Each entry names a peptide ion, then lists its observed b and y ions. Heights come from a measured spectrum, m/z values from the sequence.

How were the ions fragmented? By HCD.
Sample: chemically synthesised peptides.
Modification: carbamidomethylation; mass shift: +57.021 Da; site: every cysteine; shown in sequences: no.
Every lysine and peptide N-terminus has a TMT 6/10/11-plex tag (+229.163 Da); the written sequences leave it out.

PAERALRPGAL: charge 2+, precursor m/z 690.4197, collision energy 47
132.102 0.31 "y1", 203.139 0.20 "y2", 260.160 0.12 "y3", 327.223 0.06 "b1", 357.213 1.00 "y4"
377.724 0.09 "b5²⁺", 398.260 0.67 "b2", 427.272 0.09 "y8²⁺", 434.266 0.04 "b6²⁺", 512.317 0.27 "b7²⁺"
513.314 0.31 "y5", 527.303 0.72 "b3", 560.843 0.04 "b8²⁺", 589.354 0.15 "b9²⁺", 624.872 0.09 "b10²⁺"
626.398 0.22 "y6", 683.404 0.19 "b4", 697.436 0.34 "y7", 754.441 0.08 "b5", 853.537 0.15 "y8"
867.525 0.29 "b6", 982.579 0.07 "y9", 1053.616 0.06 "y10", 1177.700 0.07 "b9"

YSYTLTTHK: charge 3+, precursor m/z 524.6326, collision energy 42
257.171 0.45 "y2²⁺", 307.695 0.07 "y3²⁺", 358.219 0.04 "y4²⁺", 376.276 1.00 "y1", 393.234 0.15 "b1"
480.266 0.33 "b2", 513.335 0.41 "y2", 614.382 0.19 "y3", 643.329 0.37 "b3", 715.430 0.12 "y4"
744.377 0.43 "b4", 828.514 0.02 "y5", 857.461 0.09 "b5", 958.508 0.03 "b6"

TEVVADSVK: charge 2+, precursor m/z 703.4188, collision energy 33
331.218 0.25 "b1", 376.276 0.63 "y1", 460.260 0.55 "b2", 475.344 0.09 "y2", 559.329 0.47 "b3"
562.376 1.00 "y3", 658.397 0.41 "b4", 677.403 0.23 "y4", 729.434 0.20 "b5", 748.440 0.49 "y5"
844.461 0.71 "b6", 847.509 0.36 "y6", 931.493 0.14 "b7", 946.577 0.18 "y7", 1030.562 0.11 "b8"
1075.620 0.15 "y8"

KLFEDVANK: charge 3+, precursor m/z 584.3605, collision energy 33
294.218 0.06 "b1²⁺", 350.760 0.13 "b2²⁺", 376.276 0.10 "y1", 424.294 0.14 "b3²⁺", 488.815 0.18 "b4²⁺"
490.319 0.22 "y2", 546.329 1.00 "b5²⁺", 561.356 0.31 "y3", 587.428 0.03 "b1", 595.863 0.29 "b6²⁺"
631.381 0.18 "b7²⁺", 660.424 0.25 "y4", 688.403 0.04 "b8²⁺", 775.451 0.11 "y5", 904.494 0.06 "y6"
1051.562 0.04 "y7", 1091.650 0.03 "b5", 1164.646 0.02 "y8", 1190.719 0.01 "b6"

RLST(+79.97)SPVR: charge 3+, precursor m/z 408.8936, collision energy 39
175.119 1.00 "y1", 186.124 0.16 "y3²⁺", 193.639 0.36 "b1²⁺", 250.181 0.03 "b2²⁺", 274.187 0.15 "y2"
293.697 0.05 "b3²⁺", 371.240 0.67 "y3", 386.271 0.06 "b1", 458.272 0.32 "y4"

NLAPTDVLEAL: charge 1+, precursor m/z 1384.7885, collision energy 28
344.213 0.11 "b1", 457.297 0.26 "b2", 528.334 1.00 "b3", 625.387 0.03 "b4", 726.435 0.06 "b5"
841.462 0.71 "b6", 857.461 0.21 "y8", 928.499 0.06 "y9", 940.530 0.44 "b7", 1041.583 0.01 "y10"
1053.614 0.36 "b8", 1182.657 0.49 "b9", 1253.694 0.42 "b10"

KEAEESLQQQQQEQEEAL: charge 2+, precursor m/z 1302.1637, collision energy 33
132.102 0.05 "y1", 203.139 0.08 "y2", 332.182 0.03 "y3", 461.224 0.03 "y4", 587.428 0.38 "b1"
589.283 0.12 "y5", 716.471 0.36 "b2", 718.325 0.03 "y6", 751.417 0.46 "b9²⁺", 787.508 0.25 "b3"
815.446 0.64 "b10²⁺", 846.384 0.08 "y7", 879.475 0.79 "b11²⁺", 916.550 0.41 "b4", 943.505 0.81 "b12²⁺"
974.443 0.05 "y8", 1008.026 1.00 "b13²⁺", 1045.593 0.55 "b5", 1072.055 0.65 "b14²⁺", 1102.501 0.04 "y9"
1132.625 0.38 "b6", 1136.577 0.68 "b15²⁺", 1201.098 0.81 "b16²⁺", 1230.560 0.02 "y10", 1236.616 0.36 "b17²⁺"
1245.709 0.50 "b7", 1373.768 0.58 "b8", 1501.826 0.32 "b9", 1629.885 0.19 "b10", 1757.943 0.11 "b11"
1886.002 0.03 "b12"

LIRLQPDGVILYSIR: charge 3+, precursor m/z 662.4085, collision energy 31
175.119 0.34 "y1", 306.723 0.08 "b3²⁺", 343.254 0.06 "b1", 363.265 0.02 "b4²⁺", 375.235 0.03 "y3"
427.295 0.11 "b5²⁺", 456.338 0.02 "b2", 533.335 1.00 "b7²⁺", 538.298 0.11 "y4", 561.845 0.06 "b8²⁺"
566.822 0.07 "y10²⁺", 611.379 0.20 "b9²⁺", 651.382 0.16 "y5", 667.922 0.37 "b10²⁺", 724.464 0.35 "b11²⁺"
764.466 0.15 "y6", 805.995 0.26 "b12²⁺", 821.986 0.09 "y14²⁺", 849.511 0.21 "b13²⁺", 853.582 0.04 "b5"
906.053 0.06 "b14²⁺", 920.556 0.57 "y8", 1035.583 0.06 "y9", 1132.636 0.22 "y10", 1221.752 0.05 "b9"
1260.695 0.03 "y11", 1373.779 0.02 "y12"

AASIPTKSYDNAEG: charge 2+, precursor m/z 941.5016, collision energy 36
301.207 0.42 "b1", 372.244 0.34 "b2", 459.276 1.00 "b3", 564.363 0.13 "b7²⁺", 572.361 0.59 "b4"
607.879 0.10 "b8²⁺", 669.413 0.02 "b5", 689.411 0.08 "b9²⁺", 746.924 0.62 "b10²⁺", 770.461 0.05 "b6"
803.946 0.30 "b11²⁺", 839.464 0.07 "b12²⁺", 903.986 0.13 "b13²⁺", 1112.542 0.04 "y8", 1127.719 0.02 "b7"
1310.643 0.34 "y10", 1423.727 0.03 "y11", 1510.759 0.03 "y12"

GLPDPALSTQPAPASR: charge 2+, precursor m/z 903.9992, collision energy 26
175.119 0.03 "y1", 287.192 0.08 "b1", 400.276 0.47 "b2", 430.241 0.05 "y4", 497.328 0.01 "b3"
598.331 0.11 "y6", 612.355 1.00 "b4", 704.365 0.02 "y14²⁺", 726.389 0.02 "y7", 760.907 0.02 "y15²⁺"
780.445 0.03 "b6", 827.437 0.02 "y8", 893.529 0.04 "b7", 914.469 0.05 "y9", 980.561 0.02 "b8"
1027.553 0.02 "y10", 1081.609 0.01 "b9", 1195.643 0.72 "y12", 1209.668 0.05 "b10", 1310.670 0.01 "y13"
1377.758 0.03 "b12", 1407.723 0.22 "y14"

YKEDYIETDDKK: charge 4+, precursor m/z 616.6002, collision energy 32
367.270 0.46 "y2²⁺", 375.749 0.04 "b2²⁺", 376.276 0.03 "y1", 393.234 0.03 "b1", 424.784 0.46 "y3²⁺"
440.271 0.10 "b3²⁺", 482.297 0.03 "y4²⁺", 497.784 1.00 "b4²⁺", 532.821 0.17 "y5²⁺", 579.316 0.11 "b5²⁺"
597.343 0.15 "y6²⁺", 635.858 0.13 "b6²⁺", 653.885 0.08 "y7²⁺", 691.056 0.07 "y11³⁺", 696.708 0.03 "b11³⁺"
700.379 0.17 "b7²⁺", 735.416 0.66 "y8²⁺", 750.903 0.03 "b8²⁺", 792.930 0.08 "y9²⁺", 808.416 0.28 "b9²⁺"
857.451 0.05 "y10²⁺", 865.930 0.26 "b10²⁺", 994.561 0.01 "b4", 1157.624 0.01 "b5"

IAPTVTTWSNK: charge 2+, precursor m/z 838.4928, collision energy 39
343.254 1.00 "b1", 376.276 0.24 "y1", 414.291 0.68 "b2", 490.319 0.15 "y2", 511.344 0.03 "b3"
577.351 0.25 "y3", 612.392 0.09 "b4", 711.460 0.06 "b5", 763.430 0.12 "y4", 812.508 0.04 "b6"
864.478 0.08 "y5", 913.556 0.03 "b7", 965.525 0.09 "y6", 1064.594 0.02 "y7", 1165.641 0.01 "y8"
1262.694 0.06 "y9", 1333.731 0.03 "y10"

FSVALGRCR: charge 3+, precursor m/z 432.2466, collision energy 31
175.119 0.29 "y1", 246.129 0.02 "y3²⁺", 274.640 0.09 "y4²⁺", 331.182 0.10 "y5²⁺", 335.150 0.15 "y2"
366.700 0.08 "y6²⁺", 377.239 0.14 "b1", 416.235 0.06 "y7²⁺", 459.751 0.29 "y8²⁺", 464.271 0.73 "b2"
480.795 0.16 "b7²⁺", 491.251 0.01 "y3", 548.272 0.13 "y4", 560.810 0.15 "b8²⁺", 563.339 0.88 "b3"
634.376 1.00 "b4", 661.356 0.07 "y5", 732.393 0.06 "y6", 747.460 0.06 "b5", 804.482 0.02 "b6"
831.462 0.01 "y7", 918.494 0.03 "y8"